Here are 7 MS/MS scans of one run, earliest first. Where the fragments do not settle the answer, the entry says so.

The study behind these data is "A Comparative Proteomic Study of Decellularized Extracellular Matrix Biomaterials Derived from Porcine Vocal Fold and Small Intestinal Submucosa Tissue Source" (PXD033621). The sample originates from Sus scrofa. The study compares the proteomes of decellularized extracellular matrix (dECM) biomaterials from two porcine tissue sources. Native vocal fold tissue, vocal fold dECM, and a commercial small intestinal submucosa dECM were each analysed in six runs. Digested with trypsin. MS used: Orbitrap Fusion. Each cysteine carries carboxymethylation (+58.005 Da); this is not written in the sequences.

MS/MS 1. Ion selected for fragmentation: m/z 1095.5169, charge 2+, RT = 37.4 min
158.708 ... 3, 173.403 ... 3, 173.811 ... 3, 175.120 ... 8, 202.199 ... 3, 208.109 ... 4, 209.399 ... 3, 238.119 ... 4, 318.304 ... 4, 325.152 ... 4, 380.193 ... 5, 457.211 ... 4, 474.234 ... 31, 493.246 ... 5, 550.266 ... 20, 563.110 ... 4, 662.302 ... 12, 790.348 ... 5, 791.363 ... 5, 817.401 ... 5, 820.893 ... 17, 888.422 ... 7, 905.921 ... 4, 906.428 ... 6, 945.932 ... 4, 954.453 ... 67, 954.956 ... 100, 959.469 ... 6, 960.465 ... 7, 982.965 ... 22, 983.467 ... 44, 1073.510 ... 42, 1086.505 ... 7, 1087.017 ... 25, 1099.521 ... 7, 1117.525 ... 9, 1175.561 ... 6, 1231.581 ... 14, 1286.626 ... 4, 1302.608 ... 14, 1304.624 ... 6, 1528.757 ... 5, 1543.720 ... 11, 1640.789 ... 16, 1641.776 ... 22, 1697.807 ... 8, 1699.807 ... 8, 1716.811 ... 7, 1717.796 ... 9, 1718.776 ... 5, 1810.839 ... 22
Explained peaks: 954.96 -> y20^2 13C | 954.45 -> y20^2 | 983.47 -> y21^2 13C | 1073.51 -> y10 | 474.23 -> y4 | 1087.02 -> p-NH3^2 | 982.97 -> y21^2 | 1810.84 -> y19 | 550.27 -> b7 | 820.89 -> y17^2 | 1640.79 -> y17 | 1231.58 -> y12 | 1302.61 -> y13 | 662.30 -> y6 | 1543.72 -> y16 | 1117.53 -> b14 | 1699.81 -> b20-NH3 | 175.12 -> y1 | 1697.81 -> y18 | 888.42 -> b11 | 960.47 -> y9 | 1716.81 -> b20 | 1086.51 -> p-H2O^2 | 1099.52 -> b14-H2O | 959.47 -> b12 | 906.43 -> y19^2 13C | 380.19 -> b5 | 817.40 -> b10 | 790.35 -> y7 | 493.25 -> b6 | 1528.76 -> b18 | 457.21 -> y4-NH3 | 905.92 -> y19^2 | 945.93 -> y20-NH3^2 | 208.11 -> b3-H2O | 325.15 -> GPP(+15.99)G internal
Sequence: GPAGPP(+15.99)GPP(+15.99)GAAGTP(+15.99)GLQGMP(+15.99)GER
Est. probability: 75%

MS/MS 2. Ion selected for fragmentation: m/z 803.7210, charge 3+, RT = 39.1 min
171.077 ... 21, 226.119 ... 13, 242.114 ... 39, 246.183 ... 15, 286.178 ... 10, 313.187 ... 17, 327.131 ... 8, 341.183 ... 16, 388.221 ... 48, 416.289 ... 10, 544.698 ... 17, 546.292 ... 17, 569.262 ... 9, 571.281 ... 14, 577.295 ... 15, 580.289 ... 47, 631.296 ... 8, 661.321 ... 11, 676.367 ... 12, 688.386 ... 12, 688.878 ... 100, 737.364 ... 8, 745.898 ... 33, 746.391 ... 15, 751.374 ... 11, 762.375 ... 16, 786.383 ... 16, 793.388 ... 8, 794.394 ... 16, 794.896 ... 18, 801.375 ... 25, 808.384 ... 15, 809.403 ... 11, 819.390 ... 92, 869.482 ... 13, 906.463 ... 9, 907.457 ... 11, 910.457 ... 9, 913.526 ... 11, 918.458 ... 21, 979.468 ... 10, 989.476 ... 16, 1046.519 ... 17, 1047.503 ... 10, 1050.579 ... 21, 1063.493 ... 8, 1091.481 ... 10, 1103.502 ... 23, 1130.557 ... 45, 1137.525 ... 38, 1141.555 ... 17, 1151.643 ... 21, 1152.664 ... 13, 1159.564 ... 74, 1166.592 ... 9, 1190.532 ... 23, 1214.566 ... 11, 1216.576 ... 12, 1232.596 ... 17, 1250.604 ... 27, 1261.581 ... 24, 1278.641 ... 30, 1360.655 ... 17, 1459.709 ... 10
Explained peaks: 819.39 -> y9 | 1159.56 -> y13 | 388.22 -> y4 | 580.29 -> y13^2 | 242.11 -> P(+15.99)GA internal | 1137.53 -> b13 | 1250.60 -> b14 | 801.38 -> y9-H2O | 918.46 -> y10 | 1232.60 -> b14-H2O | 1141.56 -> y13-H2O | 1046.52 -> y12 | 546.29 -> y6 | 341.18 -> PVGS internal | 762.38 -> y8 | 808.38 -> b9 | 571.28 -> y13-H2O^2 | 661.32 -> y7 | 327.13 -> b4-H2O
Sequence: GETGPP(+15.99)GPVGSQGLP(+15.99)GAVGTDGTP(+15.99)GAK
Est. probability: 20%
Also possible: GETGPPGP(+15.99)VGSQGLP(+15.99)GAVGTDGTP(+15.99)GAK 15%
Localization is not certain.

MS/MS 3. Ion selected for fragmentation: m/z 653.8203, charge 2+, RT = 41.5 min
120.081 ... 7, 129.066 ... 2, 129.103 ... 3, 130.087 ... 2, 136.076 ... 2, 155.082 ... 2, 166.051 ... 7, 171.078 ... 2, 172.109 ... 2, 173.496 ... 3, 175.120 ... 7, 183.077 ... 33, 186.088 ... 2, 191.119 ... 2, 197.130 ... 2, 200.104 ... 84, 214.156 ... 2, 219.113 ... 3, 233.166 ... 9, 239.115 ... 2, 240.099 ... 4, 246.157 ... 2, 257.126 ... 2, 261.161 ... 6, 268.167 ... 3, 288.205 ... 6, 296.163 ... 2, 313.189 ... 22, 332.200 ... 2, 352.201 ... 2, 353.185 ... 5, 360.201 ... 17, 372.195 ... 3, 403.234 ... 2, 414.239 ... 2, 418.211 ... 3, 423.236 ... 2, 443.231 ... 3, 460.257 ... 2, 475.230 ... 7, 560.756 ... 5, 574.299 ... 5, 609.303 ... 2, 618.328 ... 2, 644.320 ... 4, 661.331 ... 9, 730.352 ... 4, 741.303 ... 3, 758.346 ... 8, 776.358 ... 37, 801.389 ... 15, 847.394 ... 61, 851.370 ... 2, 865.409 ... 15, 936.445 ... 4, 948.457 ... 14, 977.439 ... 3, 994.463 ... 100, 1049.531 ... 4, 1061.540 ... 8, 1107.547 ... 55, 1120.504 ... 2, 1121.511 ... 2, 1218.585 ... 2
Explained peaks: 994.46 -> y9 | 200.10 -> b2 | 847.39 -> y8 | 1107.55 -> y10 | 776.36 -> y7 | 183.08 -> b2-NH3 | 313.19 -> b3 | 360.20 -> y3 | 661.33 -> y6 | 233.17 -> IF-CO internal | 758.35 -> y7-H2O | 475.23 -> y4 | 120.08 -> imm(F) | 175.12 -> y1 | 261.16 -> IF internal | 574.30 -> y5 | 443.23 -> b4-NH3 | 977.44 -> y9-NH3 | 219.11 -> FA internal | 332.20 -> IFA internal | 296.16 -> b3-NH3 | 172.11 -> a2 | 460.26 -> b4 | 1218.59 -> y11-NH3 | 609.30 -> y11-H2O^2 | 191.12 -> FA-CO internal | 186.09 -> NA internal | 246.16 -> y2
Sequence: AQIFAS(+27.99)SVDNAR
Est. probability: 80%
Also possible: AQIFASS(+27.99)VDNAR 5%
Localization is not certain.

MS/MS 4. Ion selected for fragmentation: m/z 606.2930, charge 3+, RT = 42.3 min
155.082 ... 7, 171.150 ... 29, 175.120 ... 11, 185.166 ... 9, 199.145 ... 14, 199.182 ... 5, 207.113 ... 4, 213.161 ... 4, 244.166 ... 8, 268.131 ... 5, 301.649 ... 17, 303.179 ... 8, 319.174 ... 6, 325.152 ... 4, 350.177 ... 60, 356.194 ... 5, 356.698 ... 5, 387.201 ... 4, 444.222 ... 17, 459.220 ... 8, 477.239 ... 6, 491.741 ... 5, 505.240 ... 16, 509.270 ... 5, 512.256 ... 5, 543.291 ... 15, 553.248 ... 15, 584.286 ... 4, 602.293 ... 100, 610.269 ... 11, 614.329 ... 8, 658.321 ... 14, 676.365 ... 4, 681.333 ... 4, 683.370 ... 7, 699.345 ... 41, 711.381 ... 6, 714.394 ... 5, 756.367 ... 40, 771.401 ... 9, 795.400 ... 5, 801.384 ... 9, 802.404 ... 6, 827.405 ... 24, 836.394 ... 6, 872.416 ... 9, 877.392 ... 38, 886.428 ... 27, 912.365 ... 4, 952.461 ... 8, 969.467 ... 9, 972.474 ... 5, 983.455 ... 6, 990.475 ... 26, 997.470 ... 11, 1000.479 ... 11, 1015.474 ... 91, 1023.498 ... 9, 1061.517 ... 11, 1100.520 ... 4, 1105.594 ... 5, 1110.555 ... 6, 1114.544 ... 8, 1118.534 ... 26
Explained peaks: 602.29 -> y6 | 350.18 -> y7^2 | 699.35 -> y7 | 756.37 -> y8 | 877.39 -> b10 | 1118.53 -> b13 | 990.48 -> b11 | 827.41 -> y9 | 301.65 -> y6^2 | 505.24 -> y5 | 553.25 -> b6 | 610.27 -> b7 | 175.12 -> y1 | 1061.52 -> b12 | 155.08 -> b2 | 1110.56 -> y12 | 319.17 -> y3 | 509.27 -> PP(+15.99)GLAG internal | 972.47 -> b11-H2O | 268.13 -> b3 | 325.15 -> b4 | 1100.52 -> b13-H2O | 681.33 -> y7-H2O | 584.29 -> y6-H2O
Sequence: GPP(+15.99)GPMGPP(+15.99)GLAGPPGESGR
Est. probability: 70%

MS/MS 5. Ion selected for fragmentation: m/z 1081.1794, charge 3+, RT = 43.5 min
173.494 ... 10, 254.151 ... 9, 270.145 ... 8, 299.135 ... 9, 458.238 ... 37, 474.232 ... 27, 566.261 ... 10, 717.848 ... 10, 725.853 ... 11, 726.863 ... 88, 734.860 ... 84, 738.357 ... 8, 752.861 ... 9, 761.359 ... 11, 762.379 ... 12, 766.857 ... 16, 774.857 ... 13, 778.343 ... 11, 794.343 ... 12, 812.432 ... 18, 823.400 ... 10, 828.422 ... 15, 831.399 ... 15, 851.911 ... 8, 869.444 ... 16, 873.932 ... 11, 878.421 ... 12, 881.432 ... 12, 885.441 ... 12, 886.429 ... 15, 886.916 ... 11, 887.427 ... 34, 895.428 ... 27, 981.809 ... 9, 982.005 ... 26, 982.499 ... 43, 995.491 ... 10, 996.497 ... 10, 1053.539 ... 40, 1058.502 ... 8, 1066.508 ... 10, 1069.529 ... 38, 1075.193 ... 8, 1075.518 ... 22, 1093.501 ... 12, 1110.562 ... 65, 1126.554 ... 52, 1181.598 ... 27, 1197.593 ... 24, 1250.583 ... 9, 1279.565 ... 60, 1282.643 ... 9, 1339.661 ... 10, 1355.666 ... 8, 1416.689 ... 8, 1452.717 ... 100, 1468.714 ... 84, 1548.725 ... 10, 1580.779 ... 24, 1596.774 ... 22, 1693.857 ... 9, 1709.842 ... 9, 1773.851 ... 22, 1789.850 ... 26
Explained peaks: 1452.72 -> y16 | 726.86 -> y16^2 | 1110.56 -> y12 | 1279.57 -> b14 | 982.50 -> y22^2 13C | 1053.54 -> y11 | 458.24 -> y4 | 895.43 -> b20^2 | 1181.60 -> y13 | 1789.85 -> b20 | 982.01 -> y22^2 | 1580.78 -> y18 | 1075.52 -> p-NH3^3 | 812.43 -> y8 | 831.40 -> b18^2 | 886.43 -> b20-H2O^2 | 774.86 -> b17^2 | 1093.50 -> b12 | 794.34 -> b9 | 762.38 -> y17^2 | 886.92 -> b20-NH3^2 | 566.26 -> b7 | 1066.51 -> b24^2 | 1339.66 -> y15 | 1693.86 -> y19 | 1282.64 -> y14 | 299.14 -> b4 | 270.15 -> P(+15.99)GV internal | 1075.19 -> p-H2O^3
Sequence: GPSGPP(+15.99)GP(+15.99)DGNKGEP(+15.99)GVLGAP(+15.99)GTAGPSGPSGLPGER
Est. probability: 30%

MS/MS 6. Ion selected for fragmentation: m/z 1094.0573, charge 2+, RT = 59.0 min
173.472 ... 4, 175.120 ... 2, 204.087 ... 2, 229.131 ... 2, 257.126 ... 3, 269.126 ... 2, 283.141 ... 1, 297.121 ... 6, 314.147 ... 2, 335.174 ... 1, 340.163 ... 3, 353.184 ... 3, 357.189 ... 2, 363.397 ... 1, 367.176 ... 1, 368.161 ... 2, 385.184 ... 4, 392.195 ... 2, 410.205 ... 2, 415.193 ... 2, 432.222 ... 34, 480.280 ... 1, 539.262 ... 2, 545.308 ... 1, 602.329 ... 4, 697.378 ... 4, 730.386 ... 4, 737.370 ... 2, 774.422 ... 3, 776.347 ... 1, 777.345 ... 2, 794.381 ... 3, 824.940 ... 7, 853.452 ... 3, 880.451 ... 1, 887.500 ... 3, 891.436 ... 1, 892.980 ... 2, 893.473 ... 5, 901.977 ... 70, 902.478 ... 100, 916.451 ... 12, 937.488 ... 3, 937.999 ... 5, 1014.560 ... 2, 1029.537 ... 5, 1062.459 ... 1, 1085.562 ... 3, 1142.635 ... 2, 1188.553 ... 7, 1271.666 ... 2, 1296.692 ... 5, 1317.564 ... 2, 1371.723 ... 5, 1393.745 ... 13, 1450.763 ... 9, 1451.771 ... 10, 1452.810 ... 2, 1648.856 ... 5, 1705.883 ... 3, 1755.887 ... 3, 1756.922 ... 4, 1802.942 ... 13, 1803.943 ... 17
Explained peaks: 902.48 -> y19^2 13C | 901.98 -> y19^2 | 432.22 -> y4 | 1803.94 -> y19 13C | 1802.94 -> y19 | 1393.75 -> y14 | 916.45 -> y9 | 1451.77 -> y15 13C | 1450.76 -> y15 | 824.94 -> y17^2 | 297.12 -> b4-NH3 | 1029.54 -> y10 | 1296.69 -> y13 | 893.47 -> y19-NH3^2 | 1648.86 -> y17 | 385.18 -> b5 | 697.38 -> y14^2 | 602.33 -> y6 | 730.39 -> y7 | 257.13 -> b3 | 1705.88 -> y18 | 794.38 -> b10 | 1085.56 -> p-NH3^2 | 937.49 -> y20^2 | 353.18 -> PGPT internal | 1755.89 -> b20 | 853.45 -> y18^2 | 357.19 -> a5 | 892.98 -> y19-H2O^2 | 539.26 -> b7 | 368.16 -> b5-NH3 | 175.12 -> y1 | 314.15 -> b4 | 415.19 -> y4-NH3 | 1142.64 -> y11 | 777.35 -> b10-NH3 | 410.21 -> PGPTG internal | 737.37 -> b9 | 1271.67 -> b15 | 229.13 -> a3 | 283.14 -> GAPG internal | 545.31 -> y5 | 891.44 -> b11 | 367.18 -> b5-H2O
Sequence: GAQGAPGPTGPPGLIGEQGIP(+15.99)GSR
Est. probability: 65%

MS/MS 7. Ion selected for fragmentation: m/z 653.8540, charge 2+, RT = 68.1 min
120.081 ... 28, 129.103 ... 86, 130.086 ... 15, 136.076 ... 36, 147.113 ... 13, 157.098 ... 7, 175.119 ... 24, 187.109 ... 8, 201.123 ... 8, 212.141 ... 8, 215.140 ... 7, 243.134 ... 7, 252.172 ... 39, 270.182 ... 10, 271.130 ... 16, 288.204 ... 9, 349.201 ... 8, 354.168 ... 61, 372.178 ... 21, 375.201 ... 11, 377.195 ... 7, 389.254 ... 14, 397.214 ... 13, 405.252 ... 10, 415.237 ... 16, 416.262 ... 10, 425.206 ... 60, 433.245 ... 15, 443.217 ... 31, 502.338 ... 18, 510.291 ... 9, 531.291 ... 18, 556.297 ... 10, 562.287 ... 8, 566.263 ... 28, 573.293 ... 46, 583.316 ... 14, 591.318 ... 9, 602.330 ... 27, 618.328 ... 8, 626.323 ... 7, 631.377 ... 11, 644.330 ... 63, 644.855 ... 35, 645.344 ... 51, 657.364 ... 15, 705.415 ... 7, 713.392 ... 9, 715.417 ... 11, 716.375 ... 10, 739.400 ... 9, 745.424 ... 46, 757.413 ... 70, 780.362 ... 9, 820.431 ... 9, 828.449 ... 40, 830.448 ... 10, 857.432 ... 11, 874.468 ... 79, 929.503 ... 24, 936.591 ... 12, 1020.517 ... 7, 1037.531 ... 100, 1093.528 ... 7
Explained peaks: 1037.53 -> y8 | 874.47 -> y7 | 645.34 -> p-NH3^2 | 745.42 -> y6 | 252.17 -> b2-H2O | 136.08 -> imm(Y) | 644.86 -> p-H2O^2 | 175.12 -> y1 | 502.34 -> y4 | 415.24 -> b3-H2O | 433.25 -> b3 | 583.32 -> y9^2 | 389.25 -> y3 | 631.38 -> y5 | 857.43 -> y7-NH3 | 270.18 -> b2 | 405.25 -> a3 | 288.20 -> y2 | 562.29 -> b4
Sequence: (+27.99)-LKYENELTLR
Est. probability: 90%